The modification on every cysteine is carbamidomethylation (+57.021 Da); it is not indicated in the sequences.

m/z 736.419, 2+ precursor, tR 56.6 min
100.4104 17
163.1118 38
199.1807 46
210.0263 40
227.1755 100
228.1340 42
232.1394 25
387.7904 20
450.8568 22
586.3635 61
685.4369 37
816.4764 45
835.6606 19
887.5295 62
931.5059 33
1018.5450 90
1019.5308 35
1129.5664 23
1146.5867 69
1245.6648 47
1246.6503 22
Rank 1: LLVQSDMVGAIIGR
Confidence in the match: 0.99
Formula: C64H114N18O19S | Share of listed intensity explained: 69% | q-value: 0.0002 | Precursor neutral mass: 1470.823 Da | Stretches of unproven order: G9-I12, G13-R14
Annotation:
a2 199.1807
b2 227.1755
int(VQ) 228.1340
y2 232.1394
y6 586.3635
y7 685.4369
y8 816.4764
y9 931.5059
y10 1018.5450
y11-NH3 1129.5664
y11 1146.5867
y12 1245.6648

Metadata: Digested with trypsin. Setup: Q Exactive, HCD.